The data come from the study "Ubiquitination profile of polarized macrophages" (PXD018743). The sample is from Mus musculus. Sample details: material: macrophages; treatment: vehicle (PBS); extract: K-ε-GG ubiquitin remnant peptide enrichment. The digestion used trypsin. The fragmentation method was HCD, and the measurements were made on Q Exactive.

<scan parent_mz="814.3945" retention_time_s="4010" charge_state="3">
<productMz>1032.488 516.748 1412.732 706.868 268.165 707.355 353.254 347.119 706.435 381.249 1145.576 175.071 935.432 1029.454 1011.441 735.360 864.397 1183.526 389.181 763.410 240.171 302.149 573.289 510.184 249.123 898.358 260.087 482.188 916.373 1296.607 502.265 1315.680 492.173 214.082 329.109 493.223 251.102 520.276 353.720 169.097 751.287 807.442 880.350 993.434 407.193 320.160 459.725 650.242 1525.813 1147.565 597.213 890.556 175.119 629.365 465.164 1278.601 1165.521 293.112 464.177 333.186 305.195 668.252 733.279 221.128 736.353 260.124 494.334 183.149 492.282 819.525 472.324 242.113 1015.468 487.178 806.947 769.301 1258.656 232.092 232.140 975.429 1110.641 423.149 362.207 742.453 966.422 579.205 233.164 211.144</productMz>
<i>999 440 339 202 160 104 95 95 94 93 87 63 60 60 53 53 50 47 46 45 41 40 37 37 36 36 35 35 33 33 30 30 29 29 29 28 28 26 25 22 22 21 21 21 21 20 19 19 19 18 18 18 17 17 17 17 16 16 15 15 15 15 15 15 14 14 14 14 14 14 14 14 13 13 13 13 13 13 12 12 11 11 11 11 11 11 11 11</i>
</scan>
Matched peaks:
internal-PA	169.097
b2	175.071
y1	175.119
internal-LP-CO	183.149
internal-LP	211.144
b3-H2O	214.082
internal-TF-CO	221.128
b3	232.092
y2	232.140
internal-SAT-H2O	242.113
internal-TF	249.123
internal-YS	251.102
internal-SGD	260.087
internal-SAT	260.124
internal-LPG	268.165
internal-ATF-H2O	302.149
internal-ATF	320.160
b4-H2O	329.109
y3	333.186
b4	347.119
internal-TFL	362.207
internal-LPGL	381.249
internal-SATF	407.193
internal-SGDY	423.149
a5	482.188
b5-H2O	492.173
y4	493.223
b5	510.184
y8++	516.748
y9++	573.289
b6-H2O	579.205
b6	597.213
b7-H2O	650.242
b7	668.252
y12++	706.868
y5	735.360
b8-H2O	751.287
y13++	763.410
b8	769.301
y6	864.397
b9-H2O	898.358
b9	916.373
y7	935.432
b10-H2O	1011.441
y8-NH3	1015.468
b10	1029.454
y8	1032.488
y9	1145.576
b12-H2O	1165.521
b12	1183.526
y10	1258.656
b13-H2O	1278.601
b13	1296.607
y11	1315.680
y12	1412.732
y13	1525.813
Top candidate: SSGDYSATFLPGLIPAEK[+114.0429]C[+57.0215]TGR - 99%
Modified residues: a diglycine remnant of ubiquitin on K18 and carbamidomethylation on C19
Chemical formula: C105H165N29O36S
Monoisotopic mass: 2440.1693 Da
Precursor mass error: -3.1 ppm
Matched intensity: 82%
Bond coverage: 20 of 21
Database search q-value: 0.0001
Order not fixed by the main ion series: none